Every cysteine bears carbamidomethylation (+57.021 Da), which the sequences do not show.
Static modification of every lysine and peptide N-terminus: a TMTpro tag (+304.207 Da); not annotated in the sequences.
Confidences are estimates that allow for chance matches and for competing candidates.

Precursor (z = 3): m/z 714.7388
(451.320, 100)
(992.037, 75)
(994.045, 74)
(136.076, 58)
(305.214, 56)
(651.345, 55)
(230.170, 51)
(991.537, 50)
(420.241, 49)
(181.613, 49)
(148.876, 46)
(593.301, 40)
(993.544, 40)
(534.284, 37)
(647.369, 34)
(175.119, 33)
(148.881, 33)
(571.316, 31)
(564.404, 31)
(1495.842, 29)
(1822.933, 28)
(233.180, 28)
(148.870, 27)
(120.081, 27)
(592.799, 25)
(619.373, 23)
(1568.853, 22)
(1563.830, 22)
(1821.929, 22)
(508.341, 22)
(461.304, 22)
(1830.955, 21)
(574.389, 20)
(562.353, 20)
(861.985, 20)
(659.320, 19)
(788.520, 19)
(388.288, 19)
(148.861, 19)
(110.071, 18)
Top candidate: DNLPLQENVTIQK plus a sodium ion in place of a proton (+21.982 Da), site not determined (0.40)
Observed mass: 2141.195 Da
Explained peaks:
(451.320, 100) y1
(992.037, 75) ?
(994.045, 74) ?
(136.076, 58) ?
(305.214, 56) whole tag
(651.345, 55) ?
(230.170, 51) ?
(991.537, 50) ?
(420.241, 49) b1
(181.613, 49) ?
(148.876, 46) ?
(593.301, 40) ?
(993.544, 40) ?
(534.284, 37) b2
(647.369, 34) b3
(175.119, 33) ?
(148.881, 33) ?
(571.316, 31) ?
(564.404, 31) ?
(1495.842, 29) y10
(1822.933, 28) ?
(233.180, 28) ?
(148.870, 27) ?
(120.081, 27) ?
(592.799, 25) ?
(619.373, 23) a3
(1568.853, 22) ?
(1563.830, 22) b11
(1821.929, 22) ?
(508.341, 22) ?
(461.304, 22) ?
(1830.955, 21) ?
(574.389, 20) ?
(562.353, 20) y2-NH3
(861.985, 20) y12²⁺
(659.320, 19) ?
(788.520, 19) ?
(388.288, 19) ?
(148.861, 19) ?
(110.071, 18) ?

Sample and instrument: The sample was sourced from Homo sapiens. The sample: material: Merkel cell carcinoma cells. The proteins underwent trypsin digestion. For these measurements the instrument was Orbitrap Eclipse and fragmentation was done by HCD.